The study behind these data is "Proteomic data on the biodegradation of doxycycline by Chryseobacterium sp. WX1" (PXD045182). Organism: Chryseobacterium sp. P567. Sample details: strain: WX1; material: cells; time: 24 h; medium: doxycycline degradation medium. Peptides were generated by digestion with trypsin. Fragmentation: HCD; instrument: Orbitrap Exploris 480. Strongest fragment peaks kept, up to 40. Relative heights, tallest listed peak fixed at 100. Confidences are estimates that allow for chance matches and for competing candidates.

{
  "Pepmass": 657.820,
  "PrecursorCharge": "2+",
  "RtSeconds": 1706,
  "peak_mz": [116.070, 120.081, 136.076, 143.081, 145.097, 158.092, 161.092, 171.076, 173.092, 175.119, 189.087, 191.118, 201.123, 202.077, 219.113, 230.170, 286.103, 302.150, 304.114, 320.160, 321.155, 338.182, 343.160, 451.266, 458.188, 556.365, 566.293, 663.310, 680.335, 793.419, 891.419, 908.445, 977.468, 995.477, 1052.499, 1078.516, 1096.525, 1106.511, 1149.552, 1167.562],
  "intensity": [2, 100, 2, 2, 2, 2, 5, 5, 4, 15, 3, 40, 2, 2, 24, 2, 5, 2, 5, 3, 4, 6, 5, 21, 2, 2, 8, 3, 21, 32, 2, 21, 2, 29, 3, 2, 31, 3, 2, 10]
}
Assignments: y1 (175.119); y2 (338.182); y3 (451.266); y4 (566.293); y5 (680.335); y6 (793.419); y7 (908.445); y8 (995.477); y9 (1096.525); y10 (1167.562); b2 (219.113); b3 (320.160); y1-NH3 (158.092); y2-NH3 (321.155); y5-NH3 (663.310); y7-NH3 (891.419); y9-H2O (1078.516); y10-H2O (1149.552); b3-H2O (302.150); a2 (191.118); internal AT-CO (145.097); internal TS-CO (161.092); internal TS-H2O (171.076); internal AT (173.092); internal TS (189.087); internal TSD-H2O (286.103); internal TSD (304.114); internal DLN (343.160); internal DLND (458.188); imm. F (120.081); imm. Y (136.076)
ID: FATSDLNDLYR (0.99)
Molecular formula: C58H87N15O20; Theoretical neutral mass: 1313.6252 Da; Bond coverage: 10 of 10; Order not fixed by the main ion series: none